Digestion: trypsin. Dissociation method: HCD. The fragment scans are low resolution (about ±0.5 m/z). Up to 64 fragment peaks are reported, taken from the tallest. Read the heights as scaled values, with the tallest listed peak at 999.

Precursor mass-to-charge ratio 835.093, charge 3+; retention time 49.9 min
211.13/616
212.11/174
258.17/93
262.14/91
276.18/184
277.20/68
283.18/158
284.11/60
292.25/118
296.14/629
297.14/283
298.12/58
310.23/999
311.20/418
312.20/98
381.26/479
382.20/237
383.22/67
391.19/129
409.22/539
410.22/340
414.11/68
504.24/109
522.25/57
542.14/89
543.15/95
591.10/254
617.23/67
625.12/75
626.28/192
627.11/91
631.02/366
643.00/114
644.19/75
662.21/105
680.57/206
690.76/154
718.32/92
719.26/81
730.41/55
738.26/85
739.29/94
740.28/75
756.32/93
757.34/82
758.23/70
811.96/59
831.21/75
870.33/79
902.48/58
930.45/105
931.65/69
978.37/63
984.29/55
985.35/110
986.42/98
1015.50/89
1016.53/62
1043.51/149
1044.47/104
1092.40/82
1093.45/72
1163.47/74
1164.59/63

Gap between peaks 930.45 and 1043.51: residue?
The residue mass of leucine or isoleucine (L/I) is 113.08, which matches the gap of 113.06.

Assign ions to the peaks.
{"y2 +DK": 262.14, "y3 +F": 409.22, "y4 +I": 522.25, "y6 +SA": 680.57, "b8": 831.21, "b9 +V": 930.45, "b10 +I": 1043.51, "b12(2+) +HA": 626.28, "b14(2+) +AG": 690.76, "y4-H2O": 504.24, "b7-H2O": 756.32, "a9": 902.48, "a10": 1015.50, "a3 or y3-H2O": 391.19, "b10 isotope": 1044.47}

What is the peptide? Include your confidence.
DRFGAINGVIHAAGIESDSAIFDK (prob. 99%)

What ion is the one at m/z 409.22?
m/z 409.22: y3, the last 3 residues (FDK), charge 1+.

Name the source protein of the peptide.
Polyketide synthase PksM (pksM, P40872), residues 3220 to 3243.

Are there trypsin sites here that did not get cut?
The enzyme failed to cut after R2, giving a count of 1.

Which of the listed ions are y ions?
y2, y3, y4 and y6.